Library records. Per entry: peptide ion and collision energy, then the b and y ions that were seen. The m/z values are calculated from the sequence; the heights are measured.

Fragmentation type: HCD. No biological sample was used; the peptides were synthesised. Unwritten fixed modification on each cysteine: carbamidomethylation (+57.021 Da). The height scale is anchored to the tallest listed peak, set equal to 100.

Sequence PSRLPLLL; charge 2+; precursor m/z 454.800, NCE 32
132.1019: 18 "y1"
227.6423: 4 "b4 2+"
245.1860: 15 "y2"
276.1686: 27 "b5 2+"
332.7107: 25 "b6 2+"
341.1932: 9 "b3"
389.2527: 4 "b7 2+"
454.2773: 15 "b4"
551.3300: 4 "b5"
664.4141: 100 "b6"
724.5080: 2 "y6"
777.4981: 27 "b7"
811.5400: 9 "y7"

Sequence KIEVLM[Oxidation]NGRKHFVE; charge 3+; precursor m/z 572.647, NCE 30
148.0604: 42 "y1"
242.1863: 10 "b2"
247.1288: 14 "y2"
371.2289: 5 "b3"
394.1973: 4 "y3"
451.2442: 3 "b8 2+"
470.2973: 4 "b4"
493.7620: 4 "y8 2+"
531.2562: 14 "y4"
583.3813: 4 "b5"
593.3423: 9 "b10 2+"
623.8217: 15 "y10 2+"
661.8717: 6 "b11 2+"
673.3559: 24 "y11 2+"
735.4059: 8 "b12 2+"
737.8772: 100 "y12 2+"
784.9401: 3 "b13 2+"
794.4193: 64 "y13 2+"
986.5167: 5 "y8"

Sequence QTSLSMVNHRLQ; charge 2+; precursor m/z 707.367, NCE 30
147.0764: 14 "y1"
230.1135: 36 "b2"
260.1605: 10 "y2"
317.1456: 12 "b3"
383.7196: 2 "y6 2+"
416.2616: 29 "y3"
430.2296: 3 "b4"
449.2398: 7 "y7 2+"
492.7558: 22 "y8 2+"
517.2617: 3 "b5"
549.2979: 12 "y9 2+"
553.3205: 34 "y4"
577.7904: 10 "b10 2+"
592.8138: 31 "y10 2+"
634.3324: 14 "b11 2+"
643.3377: 28 "y11 2+"
648.3021: 3 "b6"
667.3634: 83 "y5"
766.4318: 64 "y6"
897.4724: 47 "y7"
984.5043: 100 "y8"
998.4724: 2 "b9"
1097.5884: 21 "y9"
1154.5735: 3 "b10"
1184.6205: 52 "y10"
1267.6576: 2 "b11"
1285.6681: 3 "y11"

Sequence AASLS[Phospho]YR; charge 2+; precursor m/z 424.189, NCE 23
143.0815: 60 "b2"
175.1190: 8 "y1"
230.1135: 12 "b3"
309.6360: 3 "y4 2+"
338.1823: 12 "y2"
353.1520: 41 "y5 2+"
388.6706: 9 "y6 2+"
505.1806: 32 "y3"
618.2647: 11 "y4"
705.2968: 100 "y5"
776.3339: 11 "y6"

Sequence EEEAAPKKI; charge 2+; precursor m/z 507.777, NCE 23
132.1019: 16 "y1"
259.0925: 49 "b2"
260.1969: 22 "y2"
378.7343: 24 "y7 2+"
388.1351: 16 "b3"
388.2918: 7 "y3"
442.2296: 35 "b8 2+"
443.2556: 32 "y8 2+"
459.1722: 13 "b4"
485.3446: 100 "y4"
530.2093: 21 "b5"
556.3817: 49 "y5"
627.4188: 57 "y6"
756.4614: 80 "y7"
883.4520: 35 "b8"